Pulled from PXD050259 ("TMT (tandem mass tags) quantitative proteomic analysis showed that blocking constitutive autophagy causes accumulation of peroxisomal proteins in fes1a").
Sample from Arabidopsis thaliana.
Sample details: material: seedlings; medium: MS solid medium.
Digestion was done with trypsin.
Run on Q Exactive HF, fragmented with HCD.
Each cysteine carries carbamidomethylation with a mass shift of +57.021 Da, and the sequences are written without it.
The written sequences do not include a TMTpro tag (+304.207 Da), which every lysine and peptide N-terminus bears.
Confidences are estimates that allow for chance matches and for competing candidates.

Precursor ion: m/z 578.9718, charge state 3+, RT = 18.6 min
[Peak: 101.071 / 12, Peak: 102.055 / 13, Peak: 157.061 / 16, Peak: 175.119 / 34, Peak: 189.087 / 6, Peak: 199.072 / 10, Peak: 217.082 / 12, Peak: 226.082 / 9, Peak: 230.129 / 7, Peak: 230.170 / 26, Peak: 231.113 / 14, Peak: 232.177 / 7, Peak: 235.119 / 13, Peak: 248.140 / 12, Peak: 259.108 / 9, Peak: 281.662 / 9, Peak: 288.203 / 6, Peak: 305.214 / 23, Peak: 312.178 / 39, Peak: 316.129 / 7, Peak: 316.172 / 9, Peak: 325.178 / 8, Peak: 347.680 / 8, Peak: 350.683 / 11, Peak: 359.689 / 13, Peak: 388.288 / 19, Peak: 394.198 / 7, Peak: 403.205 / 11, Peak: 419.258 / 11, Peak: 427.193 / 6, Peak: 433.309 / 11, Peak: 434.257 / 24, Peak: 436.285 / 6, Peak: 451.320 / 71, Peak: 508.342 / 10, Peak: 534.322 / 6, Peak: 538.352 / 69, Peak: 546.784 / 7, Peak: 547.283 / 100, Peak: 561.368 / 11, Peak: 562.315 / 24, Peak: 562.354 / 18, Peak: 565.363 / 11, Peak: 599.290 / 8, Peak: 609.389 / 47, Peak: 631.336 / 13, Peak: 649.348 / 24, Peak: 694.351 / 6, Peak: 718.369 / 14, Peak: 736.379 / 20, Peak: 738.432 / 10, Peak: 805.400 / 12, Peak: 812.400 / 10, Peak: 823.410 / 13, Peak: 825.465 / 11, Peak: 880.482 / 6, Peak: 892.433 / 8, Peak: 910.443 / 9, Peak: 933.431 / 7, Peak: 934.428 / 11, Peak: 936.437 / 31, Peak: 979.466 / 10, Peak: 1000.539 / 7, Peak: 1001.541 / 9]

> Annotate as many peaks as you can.
- y1, 451.320
- y2, 538.352
- y3, 609.389
- y4, 738.432
- y5, 825.465
- b1, 434.257
- b2, 562.315
- b3, 649.348
- b4, 736.379
- b5, 823.410
- b6, 910.443
- y1-H2O, 433.309
- b3-H2O, 631.336
- b4-H2O, 718.369
- b5-H2O, 805.400
- b6-H2O, 892.433
- b7-H2O, 979.466
- a2, 534.322
- imm. Q, 101.071
- imm. E, 102.055
- whole tag, 305.214

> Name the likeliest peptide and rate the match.
1. EQSSSSSEASK [very strong]